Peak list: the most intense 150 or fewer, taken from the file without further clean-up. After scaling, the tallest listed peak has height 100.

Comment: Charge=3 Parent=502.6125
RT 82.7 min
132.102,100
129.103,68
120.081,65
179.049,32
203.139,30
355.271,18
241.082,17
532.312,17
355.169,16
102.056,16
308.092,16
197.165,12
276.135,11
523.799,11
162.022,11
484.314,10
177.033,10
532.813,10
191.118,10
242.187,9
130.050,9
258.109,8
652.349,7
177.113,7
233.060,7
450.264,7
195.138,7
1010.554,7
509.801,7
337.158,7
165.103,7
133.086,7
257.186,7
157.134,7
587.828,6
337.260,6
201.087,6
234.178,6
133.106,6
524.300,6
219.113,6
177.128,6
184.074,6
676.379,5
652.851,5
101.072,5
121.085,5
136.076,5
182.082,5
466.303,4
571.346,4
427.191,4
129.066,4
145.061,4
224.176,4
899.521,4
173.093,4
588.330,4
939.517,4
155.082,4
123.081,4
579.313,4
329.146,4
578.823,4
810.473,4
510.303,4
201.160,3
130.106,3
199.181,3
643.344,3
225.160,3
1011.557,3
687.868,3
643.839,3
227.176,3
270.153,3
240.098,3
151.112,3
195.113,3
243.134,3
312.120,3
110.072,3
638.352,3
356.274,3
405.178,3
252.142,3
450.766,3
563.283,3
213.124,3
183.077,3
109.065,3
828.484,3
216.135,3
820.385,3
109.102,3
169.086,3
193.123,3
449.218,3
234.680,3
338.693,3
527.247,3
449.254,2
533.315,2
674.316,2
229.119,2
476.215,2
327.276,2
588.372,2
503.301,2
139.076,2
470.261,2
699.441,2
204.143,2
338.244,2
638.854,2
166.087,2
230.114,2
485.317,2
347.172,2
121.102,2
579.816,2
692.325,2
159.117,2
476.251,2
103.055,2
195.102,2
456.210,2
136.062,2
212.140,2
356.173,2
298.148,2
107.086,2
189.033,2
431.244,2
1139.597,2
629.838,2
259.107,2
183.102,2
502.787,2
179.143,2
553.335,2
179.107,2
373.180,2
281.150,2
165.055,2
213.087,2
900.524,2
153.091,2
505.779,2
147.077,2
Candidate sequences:
* KLIESKEAFQEAL | 0.99
Mods: none
Theoretical neutral mass: 1504.8137 Da
Mass error: +1.3 ppm
Matched intensity: 41%
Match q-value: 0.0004
Precursor neutral mass: 1504.816 Da
Stretches of unproven order: K1-L2
Peak identities:
- y1, 132.10
- y2, 203.14
- b2, 242.19
- b3, 355.27
- b4, 484.31
- b5, 571.35
- b6, 699.44
- b7, 828.48
- b8, 899.52
- b8^2, 450.26
- b9^2, 523.80
- b10^2, 587.83
- b11^2, 652.35
- b12^2, 687.87
- b2-H2O, 224.18
- b2-NH3, 225.16
- b3-H2O, 337.26
- b3-NH3, 338.24
- b4-H2O, 466.30
- b5-H2O, 553.34
- b7-H2O, 810.47
- b10-H2O^2, 578.82
- b10-NH3^2, 579.31
- b11-H2O^2, 643.34
- a3, 327.28
- int(QEA), 329.15
- int(AFQ), 347.17
- int(FQE), 405.18
- int(EAFQ), 476.22
- int(KEAF), 476.25
- imm(Q), 101.07
- imm(E), 102.06
- imm(F), 120.08
- imm(F) 13C, 121.09
- y1 13C, 133.11
- y2 13C, 204.14
- b3 13C, 356.27
- b8^2 13C, 450.77
- b4 13C, 485.32
- b9^2 13C, 524.30
- b10-NH3^2 13C, 579.82
- b10^2 13C, 588.33
- b11^2 13C, 652.85
- b8 13C, 900.52

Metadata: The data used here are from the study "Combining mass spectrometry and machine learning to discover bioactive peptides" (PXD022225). Sample organism: Mus musculus. Measurement was carried out with no protease digestion. The fragmentation method was HCD.